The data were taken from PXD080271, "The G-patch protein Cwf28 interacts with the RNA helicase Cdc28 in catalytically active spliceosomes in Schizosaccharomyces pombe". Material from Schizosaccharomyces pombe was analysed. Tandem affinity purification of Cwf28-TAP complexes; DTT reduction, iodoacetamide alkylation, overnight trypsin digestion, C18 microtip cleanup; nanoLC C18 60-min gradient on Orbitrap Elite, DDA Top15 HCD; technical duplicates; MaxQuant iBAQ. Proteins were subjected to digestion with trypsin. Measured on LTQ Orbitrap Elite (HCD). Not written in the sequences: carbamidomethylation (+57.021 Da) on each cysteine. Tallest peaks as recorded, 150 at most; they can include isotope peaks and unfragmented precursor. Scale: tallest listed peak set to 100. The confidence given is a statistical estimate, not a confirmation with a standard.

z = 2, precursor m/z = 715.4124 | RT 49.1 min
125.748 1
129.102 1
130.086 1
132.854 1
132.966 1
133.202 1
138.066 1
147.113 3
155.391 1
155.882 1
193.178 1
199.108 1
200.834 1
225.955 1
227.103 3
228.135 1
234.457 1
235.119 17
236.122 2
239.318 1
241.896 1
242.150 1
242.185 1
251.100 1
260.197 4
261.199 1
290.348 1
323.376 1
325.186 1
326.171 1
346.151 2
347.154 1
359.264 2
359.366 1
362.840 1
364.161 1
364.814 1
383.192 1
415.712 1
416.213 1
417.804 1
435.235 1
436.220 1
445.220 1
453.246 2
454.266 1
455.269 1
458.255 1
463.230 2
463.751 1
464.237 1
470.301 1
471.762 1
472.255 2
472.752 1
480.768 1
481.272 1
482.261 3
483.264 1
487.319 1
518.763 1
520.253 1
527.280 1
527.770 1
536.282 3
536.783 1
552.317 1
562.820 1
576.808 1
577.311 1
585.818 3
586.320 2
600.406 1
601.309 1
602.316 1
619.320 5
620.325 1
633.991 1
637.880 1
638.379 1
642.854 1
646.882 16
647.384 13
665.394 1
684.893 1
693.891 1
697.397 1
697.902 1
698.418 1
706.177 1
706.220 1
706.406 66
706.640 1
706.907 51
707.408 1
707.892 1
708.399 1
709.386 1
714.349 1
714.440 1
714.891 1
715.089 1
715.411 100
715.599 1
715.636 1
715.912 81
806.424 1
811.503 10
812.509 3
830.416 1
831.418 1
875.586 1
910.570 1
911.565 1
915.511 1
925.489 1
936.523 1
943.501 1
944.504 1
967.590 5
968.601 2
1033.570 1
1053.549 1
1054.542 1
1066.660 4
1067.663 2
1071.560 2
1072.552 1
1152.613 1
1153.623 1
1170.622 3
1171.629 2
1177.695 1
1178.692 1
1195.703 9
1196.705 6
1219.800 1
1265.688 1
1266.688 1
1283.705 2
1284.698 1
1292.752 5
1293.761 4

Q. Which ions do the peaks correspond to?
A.
147.113 y(1) +K
260.197 y(2) +I
359.264 y(3) +V
487.319 y(4) +Q
600.406 y(5) +L
811.503 y(7) +PN
910.570 y(8) +V
967.590 y(9) +G
1066.660 y(10) +V
1195.703 y(11) +E
1292.752 y(12) +P
646.882 y(12)++
235.119 b(2) +HP
364.161 b(3) +E
463.230 b(4) +V
520.253 b(5) +G
619.320 b(6) +V
830.416 b(8) +PN
415.712 b(8)++
943.501 b(9) +L
472.255 b(9)++
1071.560 b(10) +Q
536.282 b(10)++
1170.622 b(11) +V
585.818 b(11)++
1283.705 b(12) +I
129.102 y(1)-H2O
130.086 y(1)-NH3
242.185 y(2)-H2O
470.301 y(4)-NH3
1177.695 y(11)-H2O
637.880 y(12)-H2O++
346.151 b(3)-H2O
445.220 b(4)-H2O
601.309 b(6)-H2O
925.489 b(9)-H2O
1053.549 b(10)-H2O
527.280 b(10)-H2O++
527.770 b(10)-NH3++
1152.613 b(11)-H2O
576.808 b(11)-H2O++
1265.688 b(12)-H2O
435.235 a(4)
706.406 p-H2O++
715.411 p++
199.108 int PE-CO
227.103 int PE
228.135 int NL
242.150 int LQ
325.186 int PNL
326.171 int PEV
383.192 int PEVG
453.246 int PNLQ
482.261 int PEVGV
552.317 int PNLQV
665.394 int PNLQVI
236.122 b(2) 13C
261.199 y(2) 13C
347.154 b(3)-H2O 13C
416.213 b(8)++ 13C
464.237 b(4) 13C
472.752 b(9)++ 13C
483.264 int PEVGV 13C
536.783 b(10)++ 13C
577.311 b(11)-H2O++ 13C
586.320 b(11)++ 13C
602.316 b(6)-H2O 13C
620.325 b(6) 13C
647.384 y(12)++ 13C
706.907 p-H2O++ 13C
707.408 p-H2O++ 13C2
715.912 p++ 13C
812.509 y(7) 13C
831.418 b(8) 13C
911.565 y(8) 13C
944.504 b(9) 13C
968.601 y(9) 13C
1067.663 y(10) 13C
1153.623 b(11)-H2O 13C
1171.629 b(11) 13C
1178.692 y(11)-H2O 13C
1196.705 y(11) 13C
1266.688 b(12)-H2O 13C
1284.698 b(12) 13C
1293.761 y(12) 13C

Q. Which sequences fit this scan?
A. HPEVGVPNLQVIK
Match probability: 99%

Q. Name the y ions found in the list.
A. y1, y2, y3, y4, y5, y7, y8, y9, y10, y11 and y12.